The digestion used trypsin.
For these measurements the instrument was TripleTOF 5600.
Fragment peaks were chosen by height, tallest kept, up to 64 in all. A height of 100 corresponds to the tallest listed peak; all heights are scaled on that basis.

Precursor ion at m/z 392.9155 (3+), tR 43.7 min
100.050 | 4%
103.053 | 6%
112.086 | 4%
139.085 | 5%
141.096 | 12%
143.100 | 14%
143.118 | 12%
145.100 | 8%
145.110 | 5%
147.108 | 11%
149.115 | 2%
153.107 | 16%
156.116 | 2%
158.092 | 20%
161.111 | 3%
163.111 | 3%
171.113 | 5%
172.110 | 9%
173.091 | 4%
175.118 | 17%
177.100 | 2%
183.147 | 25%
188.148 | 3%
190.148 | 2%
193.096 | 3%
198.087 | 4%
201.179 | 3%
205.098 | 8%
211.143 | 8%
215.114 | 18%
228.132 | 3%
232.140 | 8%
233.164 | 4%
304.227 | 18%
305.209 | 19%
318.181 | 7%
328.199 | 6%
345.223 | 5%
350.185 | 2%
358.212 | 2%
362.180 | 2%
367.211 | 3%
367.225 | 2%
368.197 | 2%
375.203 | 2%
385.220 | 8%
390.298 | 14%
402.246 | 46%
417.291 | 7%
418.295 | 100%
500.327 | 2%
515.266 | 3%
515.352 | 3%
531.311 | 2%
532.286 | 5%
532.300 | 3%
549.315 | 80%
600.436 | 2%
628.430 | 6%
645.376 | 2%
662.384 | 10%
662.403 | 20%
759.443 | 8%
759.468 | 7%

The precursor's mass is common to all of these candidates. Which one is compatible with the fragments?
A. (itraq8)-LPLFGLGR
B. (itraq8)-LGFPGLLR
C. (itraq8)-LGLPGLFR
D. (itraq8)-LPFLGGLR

A: (itraq8)-LPLFGLGR. Looking at matched b and y ions, we get 10 for A, 3 for B, 3 for C and 7 for D.

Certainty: secure
Interpreted peaks:
y1: 175.118
y2: 232.140
y3: 345.223
y4: 402.246
y5: 549.315
y6: 662.403
y7: 759.443
b1: 418.295
b2: 515.352
b3: 628.430
y1-NH3: 158.092
y2-NH3: 215.114
y3-NH3: 328.199
y4-NH3: 385.220
y5-NH3: 532.286
y6-NH3: 645.376
a1: 390.298
a3: 600.436
GL-CO internal: 143.118
GL internal: 171.113
PL-CO internal: 183.147
FG internal: 205.098
PL internal: 211.143
GLG internal: 228.132
LFG internal: 318.181
PLF internal: 358.212
FGLG internal: 375.203
R-NH3 immonium: 112.086